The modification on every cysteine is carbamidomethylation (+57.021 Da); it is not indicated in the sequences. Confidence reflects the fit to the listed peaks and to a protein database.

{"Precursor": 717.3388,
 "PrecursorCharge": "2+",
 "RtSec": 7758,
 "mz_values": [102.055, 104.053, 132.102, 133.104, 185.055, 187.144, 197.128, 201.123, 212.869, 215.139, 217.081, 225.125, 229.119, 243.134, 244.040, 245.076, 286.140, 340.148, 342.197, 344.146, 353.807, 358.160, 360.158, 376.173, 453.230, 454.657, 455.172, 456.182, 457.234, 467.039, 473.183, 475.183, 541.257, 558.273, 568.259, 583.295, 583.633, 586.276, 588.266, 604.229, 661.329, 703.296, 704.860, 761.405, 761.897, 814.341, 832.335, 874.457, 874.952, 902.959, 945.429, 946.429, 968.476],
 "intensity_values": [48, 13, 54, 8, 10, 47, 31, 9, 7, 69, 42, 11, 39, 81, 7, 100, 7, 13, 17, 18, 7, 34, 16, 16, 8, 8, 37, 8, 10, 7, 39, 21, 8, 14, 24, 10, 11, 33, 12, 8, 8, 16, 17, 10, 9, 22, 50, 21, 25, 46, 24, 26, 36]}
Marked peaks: int DE at 245.076, b2 at 243.134, a2 at 215.139, y1 at 132.102, b7 at 832.335, a1 at 102.055, int DE-CO at 217.081, b4 at 473.183, int ID at 229.119, b4-H2O at 455.172, b3 at 358.160, b5 at 586.276, b8 M+1 at 946.429, b5-H2O at 568.259, b8 at 945.429, b7-H2O at 814.341, int DDLM at 475.183, int IDD at 344.146, int DLM at 360.158, y3 at 376.173, a5 at 558.273, M immonium at 104.053, b3-H2O at 340.148, b2-H2O at 225.125, int ID-CO at 201.123, y1 M+1 at 133.104
Candidate sequences: {"EIDDLMDLIDEI": 0.99}
Mods: none
Theoretical neutral mass: 1432.6643 Da
Bond coverage: 8 of 11
Precursor neutral mass: 1432.663 Da

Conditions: Sample conditions: material: tempeh; extract: SDS lysate, S-Trap tryptic peptides. The proteins underwent trypsin digestion. Instrument = Orbitrap Exploris 480; fragmentation = HCD.